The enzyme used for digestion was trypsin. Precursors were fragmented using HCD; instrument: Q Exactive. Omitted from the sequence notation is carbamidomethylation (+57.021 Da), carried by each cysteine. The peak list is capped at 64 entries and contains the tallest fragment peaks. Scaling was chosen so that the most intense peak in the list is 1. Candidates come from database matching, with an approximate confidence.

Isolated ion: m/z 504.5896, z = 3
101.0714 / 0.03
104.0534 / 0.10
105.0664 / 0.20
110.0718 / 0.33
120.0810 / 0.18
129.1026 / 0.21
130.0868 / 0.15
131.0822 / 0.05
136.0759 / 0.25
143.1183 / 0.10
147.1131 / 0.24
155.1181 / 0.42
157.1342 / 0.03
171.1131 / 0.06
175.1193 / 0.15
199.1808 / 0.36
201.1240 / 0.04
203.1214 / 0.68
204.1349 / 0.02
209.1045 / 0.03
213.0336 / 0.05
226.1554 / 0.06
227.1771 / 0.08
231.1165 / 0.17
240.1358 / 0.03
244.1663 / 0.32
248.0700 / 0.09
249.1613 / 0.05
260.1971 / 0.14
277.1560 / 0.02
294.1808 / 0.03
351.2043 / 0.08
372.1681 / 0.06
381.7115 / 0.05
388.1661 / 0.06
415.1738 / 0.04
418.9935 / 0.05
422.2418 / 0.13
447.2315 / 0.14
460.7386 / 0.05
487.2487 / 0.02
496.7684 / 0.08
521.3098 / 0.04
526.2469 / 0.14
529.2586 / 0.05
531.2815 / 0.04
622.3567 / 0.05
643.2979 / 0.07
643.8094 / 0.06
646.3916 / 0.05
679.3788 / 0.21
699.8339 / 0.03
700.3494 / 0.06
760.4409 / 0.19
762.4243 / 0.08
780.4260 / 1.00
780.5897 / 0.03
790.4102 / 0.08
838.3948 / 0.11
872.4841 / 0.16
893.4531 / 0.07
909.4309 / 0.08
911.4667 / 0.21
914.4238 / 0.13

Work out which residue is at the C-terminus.
Lysine (K)

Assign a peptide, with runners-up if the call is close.
#1 LLYAHGYYTGEPK (0.99)

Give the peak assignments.
y(1) at 147.1131; y(2) at 244.1663; y(5) at 531.2815; y(8) at 914.4238; y(9)^2+ at 526.2469; y(11)^2+ at 643.2979; y(12)^2+ at 699.8339; b(2) at 227.1771; y(1)-H2O at 129.1026; y(1)-NH3 at 130.0868; y(2)-H2O at 226.1554; a(2) at 199.1808; int(YAH) at 372.1681; H immonium at 110.0718; Y immonium at 136.0759